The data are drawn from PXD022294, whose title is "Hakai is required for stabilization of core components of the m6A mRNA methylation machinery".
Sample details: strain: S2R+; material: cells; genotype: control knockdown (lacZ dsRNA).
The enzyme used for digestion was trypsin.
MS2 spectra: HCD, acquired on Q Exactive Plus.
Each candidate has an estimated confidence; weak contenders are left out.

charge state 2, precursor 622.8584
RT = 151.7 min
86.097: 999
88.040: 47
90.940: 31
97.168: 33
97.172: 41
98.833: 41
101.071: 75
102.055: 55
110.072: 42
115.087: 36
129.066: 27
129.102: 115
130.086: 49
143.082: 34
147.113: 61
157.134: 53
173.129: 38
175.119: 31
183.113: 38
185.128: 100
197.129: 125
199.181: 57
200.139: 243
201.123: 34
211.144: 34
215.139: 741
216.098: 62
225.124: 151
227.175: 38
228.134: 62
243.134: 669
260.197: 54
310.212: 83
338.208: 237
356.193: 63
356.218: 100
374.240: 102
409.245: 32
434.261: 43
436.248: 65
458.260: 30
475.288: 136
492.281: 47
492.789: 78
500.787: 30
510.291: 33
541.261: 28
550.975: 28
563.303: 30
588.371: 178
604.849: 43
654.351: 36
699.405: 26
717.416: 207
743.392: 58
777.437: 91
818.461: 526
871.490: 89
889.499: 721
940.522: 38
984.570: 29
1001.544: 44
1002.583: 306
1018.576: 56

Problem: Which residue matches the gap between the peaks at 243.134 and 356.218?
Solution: Taking the difference yields 113.084, in agreement with leucine or isoleucine (L/I), residue mass 113.084.

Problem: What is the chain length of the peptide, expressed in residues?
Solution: Number of residues: 11.

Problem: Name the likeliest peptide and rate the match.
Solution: ELIATELTNLK (prob. 0.99)

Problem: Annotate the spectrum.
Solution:
86.097  imm(L/I)
102.055  a1
129.102  y1-H2O
130.086  y1-NH3
147.113  y1
157.134  internal IA-CO
185.128  internal IA
199.181  internal LI-CO
200.139  internal NL-CO
215.139  a2
216.098  internal TN
225.124  b2-H2O
227.175  internal LI
228.134  internal NL
243.134  b2
260.197  y2
338.208  b3-H2O
356.218  b3
374.240  y3
409.245  b4-H2O
436.248  y8-H2O^2+
458.260  y4-NH3
475.288  y4
492.789  y9-H2O^2+
510.291  b5-H2O
588.371  y5
699.405  y6-H2O
717.416  y6
818.461  y7
889.499  y8
984.570  y9-H2O
1002.583  y9

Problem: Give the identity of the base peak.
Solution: m/z 86.097 is due to imm(L/I), that is, the immonium ion of leucine or isoleucine.

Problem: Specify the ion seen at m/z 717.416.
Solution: Identity of m/z 717.416: y6 - the last 6 residues (ELTNLK), charge 1+.

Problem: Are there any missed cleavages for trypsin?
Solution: Missed cleavages: none.